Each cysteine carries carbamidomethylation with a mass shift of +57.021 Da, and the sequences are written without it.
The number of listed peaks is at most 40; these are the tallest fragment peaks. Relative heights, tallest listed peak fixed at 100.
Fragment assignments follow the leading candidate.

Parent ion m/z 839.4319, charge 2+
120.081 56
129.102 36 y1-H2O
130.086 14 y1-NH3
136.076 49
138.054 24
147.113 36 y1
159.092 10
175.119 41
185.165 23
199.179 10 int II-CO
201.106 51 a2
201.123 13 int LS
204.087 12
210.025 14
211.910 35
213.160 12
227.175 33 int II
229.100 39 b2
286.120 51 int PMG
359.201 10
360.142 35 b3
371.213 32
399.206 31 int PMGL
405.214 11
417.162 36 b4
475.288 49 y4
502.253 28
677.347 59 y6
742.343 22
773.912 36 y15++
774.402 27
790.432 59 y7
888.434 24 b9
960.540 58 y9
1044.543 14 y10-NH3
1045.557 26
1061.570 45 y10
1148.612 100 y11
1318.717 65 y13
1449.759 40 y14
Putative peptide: MPMGLSTGIISDSQIK
Posterior probability: 0.99
Chemical formula: C71H124N18O24S2 | Theoretical neutral mass: 1676.8477 Da | Precursor error: +0.9 ppm | Explained intensity: 68% | Cleavages seen: 11 of 15 | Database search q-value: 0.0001 | Protein match: Coagulation factor V (F5, P12259) | Position in protein: 1909-1924

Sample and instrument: The sample originates from Homo sapiens. Sample details: material: aortic valve leaflet; extract: 4 M guanidine hydrochloride extract (core matrisome), deglycosylated. Proteins were subjected to digestion with trypsin. Mass spectrometer Q Exactive HF, fragmentation HCD.